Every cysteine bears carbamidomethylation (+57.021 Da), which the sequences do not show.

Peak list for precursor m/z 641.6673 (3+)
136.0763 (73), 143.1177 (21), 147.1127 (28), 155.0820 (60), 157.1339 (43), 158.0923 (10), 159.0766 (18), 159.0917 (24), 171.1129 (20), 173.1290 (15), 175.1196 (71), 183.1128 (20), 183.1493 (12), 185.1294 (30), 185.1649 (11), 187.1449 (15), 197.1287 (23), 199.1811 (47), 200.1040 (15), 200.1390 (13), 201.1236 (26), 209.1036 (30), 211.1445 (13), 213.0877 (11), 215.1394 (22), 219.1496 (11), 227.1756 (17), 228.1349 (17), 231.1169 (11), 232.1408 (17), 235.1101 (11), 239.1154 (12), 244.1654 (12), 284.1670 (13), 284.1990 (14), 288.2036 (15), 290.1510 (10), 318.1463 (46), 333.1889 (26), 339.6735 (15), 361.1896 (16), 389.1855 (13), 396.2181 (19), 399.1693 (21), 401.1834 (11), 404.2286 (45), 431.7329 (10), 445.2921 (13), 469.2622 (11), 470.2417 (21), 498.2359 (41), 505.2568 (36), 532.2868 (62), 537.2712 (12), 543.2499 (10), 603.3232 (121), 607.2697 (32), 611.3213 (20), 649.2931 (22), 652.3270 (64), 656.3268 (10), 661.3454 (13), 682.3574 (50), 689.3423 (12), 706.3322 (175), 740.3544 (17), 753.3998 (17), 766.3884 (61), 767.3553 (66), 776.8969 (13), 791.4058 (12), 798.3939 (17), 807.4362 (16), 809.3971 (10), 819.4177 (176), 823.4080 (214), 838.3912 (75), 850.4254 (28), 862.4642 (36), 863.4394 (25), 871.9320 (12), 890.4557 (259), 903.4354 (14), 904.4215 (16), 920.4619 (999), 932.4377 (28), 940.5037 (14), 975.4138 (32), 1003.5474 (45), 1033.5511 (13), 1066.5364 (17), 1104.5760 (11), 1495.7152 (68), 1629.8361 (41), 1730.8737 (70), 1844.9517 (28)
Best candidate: AHPDWVLALPGYAQATGR, secure
Calculated mass: 1921.9799 Da
Precursor error: +0.1 ppm
Intensity explained: 71%
Bonds covered: 14 of 17
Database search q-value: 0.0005
Neutral mass: 1921.980 Da
Annotated peaks: 920.46 y9+ | 890.46 b8+ | 823.41 y8+ | 819.42 b7+ | 706.33 b6+ | 603.32 y6+ | 136.08 imm Y | 175.12 y1+ | 1730.87 b17-H2O+ | 532.29 y5+ | 766.39 y7+ | 155.08 PG internal | 682.36 PDWVLA internal | 318.15 PGY internal | 404.23 y4+ | 1003.55 b9+ | 157.13 LA-CO internal | 498.24 PDWV internal | 862.46 a8+ | 607.27 b5+ | 185.13 LA internal | 209.10 b2+ | 333.19 y3+ | 159.09 imm W | 399.17 PDW internal | 611.32 PDWVL internal | 159.08 TG internal | 232.14 y2+ | 200.10 AQ internal | 903.44 y9-NH3+ | 284.20 VLA internal | 1033.55 y10+ | 211.14 LP internal | 389.19 PGYA internal | 183.15 LP-CO internal | 213.09 PD internal | 401.18 DWV internal | 235.11 YA internal | 1104.58 y11+ | 158.09 y1-NH3+

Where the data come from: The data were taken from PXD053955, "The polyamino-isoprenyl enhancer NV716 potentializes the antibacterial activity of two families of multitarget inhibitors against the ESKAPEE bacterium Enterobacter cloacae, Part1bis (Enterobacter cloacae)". Species sampled: Enterobacter cloacae. Experimental condition: strain: ATCC 23355; material: cell lysate; extract: streptavidin enrichment of click-labelled proteins. The peptides come from proteins digested with trypsin. Run on Q Exactive Plus. Note that fragments of known charge are reported as if singly charged.